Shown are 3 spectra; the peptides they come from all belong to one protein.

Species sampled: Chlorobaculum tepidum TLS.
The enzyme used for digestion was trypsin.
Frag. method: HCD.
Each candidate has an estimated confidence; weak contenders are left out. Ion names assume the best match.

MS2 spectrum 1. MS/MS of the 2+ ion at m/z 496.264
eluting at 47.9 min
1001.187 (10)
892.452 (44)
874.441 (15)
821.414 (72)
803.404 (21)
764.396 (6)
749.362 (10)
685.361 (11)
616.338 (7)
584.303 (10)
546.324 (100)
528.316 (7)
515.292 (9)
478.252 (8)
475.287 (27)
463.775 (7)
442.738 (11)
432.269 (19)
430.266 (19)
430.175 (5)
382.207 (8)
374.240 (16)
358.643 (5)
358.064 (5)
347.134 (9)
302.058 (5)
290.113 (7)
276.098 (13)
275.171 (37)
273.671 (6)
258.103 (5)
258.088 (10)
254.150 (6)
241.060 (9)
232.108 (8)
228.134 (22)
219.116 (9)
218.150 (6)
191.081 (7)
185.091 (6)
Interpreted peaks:
- y2 +AK, 218.150
- y3 +G, 275.171
- y4 +V, 374.240
- y5 +T, 475.287
- y6 +A, 546.324
- y7 +W(+31.99), 764.396
- y8 +G, 821.414
- y9 +A, 892.452
- b3 +VAG, 228.134
- y6-H2O, 528.316
- y8-H2O, 803.404
- y9-H2O, 874.441
- int. GW(+31.99), 276.098
- int. W(+31.99)A, 290.113
- int. AGW(+31.99), 347.134
Proposed peptide: VAGW(+31.99)ATVGAK - probable, 90%

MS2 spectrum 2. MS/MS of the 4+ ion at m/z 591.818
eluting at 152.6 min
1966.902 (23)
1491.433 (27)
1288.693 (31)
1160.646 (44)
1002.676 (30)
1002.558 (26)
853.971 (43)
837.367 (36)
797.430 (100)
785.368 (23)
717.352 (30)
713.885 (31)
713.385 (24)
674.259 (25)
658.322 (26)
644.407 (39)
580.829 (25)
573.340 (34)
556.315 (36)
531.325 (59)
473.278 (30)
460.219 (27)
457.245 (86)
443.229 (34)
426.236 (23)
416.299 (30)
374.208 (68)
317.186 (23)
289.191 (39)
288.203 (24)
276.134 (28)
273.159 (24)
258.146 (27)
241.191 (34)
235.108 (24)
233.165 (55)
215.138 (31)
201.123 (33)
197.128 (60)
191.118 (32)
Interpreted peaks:
- y2 +IR, 288.203
- y3 +K, 416.299
- y4 +D, 531.325
- y5 +I, 644.407
- y10, 1160.646
- y10++, 580.829
- y11 +Q, 1288.693
- y12++ +H, 713.385
- y14++ +PA, 797.430
- y15++ +L, 853.971
- b2 +PV, 197.128
- b6, 658.322
- y12++ isotope, 713.885
Proposed peptide: PVFANELPAHQGMQSLIDKIR - confident, 99%

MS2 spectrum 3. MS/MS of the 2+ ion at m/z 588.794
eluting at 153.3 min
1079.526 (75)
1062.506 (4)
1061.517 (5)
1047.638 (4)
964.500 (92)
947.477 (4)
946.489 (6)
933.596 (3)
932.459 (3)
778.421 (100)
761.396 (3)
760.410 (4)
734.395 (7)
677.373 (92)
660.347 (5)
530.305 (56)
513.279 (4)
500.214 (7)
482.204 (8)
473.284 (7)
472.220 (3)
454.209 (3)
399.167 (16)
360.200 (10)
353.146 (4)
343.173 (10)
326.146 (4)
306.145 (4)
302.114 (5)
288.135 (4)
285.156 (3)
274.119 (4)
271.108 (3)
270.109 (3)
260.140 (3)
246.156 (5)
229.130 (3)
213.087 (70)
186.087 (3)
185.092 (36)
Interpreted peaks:
- y2 +AR, 246.156
- y3 +N, 360.200
- y4 +I, 473.284
- y5 +G, 530.305
- y6 +F, 677.373
- y7 +T, 778.421
- y8 +W, 964.500
- y9 +D, 1079.526
- b2 +PD, 213.087
- b3 +W, 399.167
- b4 +T, 500.214
- y2-NH3, 229.130
- y3-NH3, 343.173
- y5-NH3, 513.279
- y6-NH3, 660.347
- y7-H2O, 760.410
- y7-NH3, 761.396
- y8-H2O, 946.489
- y8-NH3, 947.477
- y9-H2O, 1061.517
- y9-NH3, 1062.506
- b4-H2O, 482.204
- a2, 185.092
- a4, 472.220
- int. NA, 186.087
- int. WT-CO, 260.140
- int. DW-CO, 274.119
- int. GIN, 285.156
- int. WT, 288.135
- int. DW, 302.114
- int. TFG, 306.145
Proposed peptide: PDWTFGINAR - confident, 99%

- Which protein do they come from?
  Sulfur oxidation protein SoxB (soxB, Q8KDM5).

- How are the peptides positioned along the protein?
  PDWTFGINAR (288-297), PVFANELPAHQGMQSLIDKIR (394-414), VAGWATVGAK (565-574).

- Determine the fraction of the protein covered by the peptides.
  Of 616 residues, they cover 41 (7%).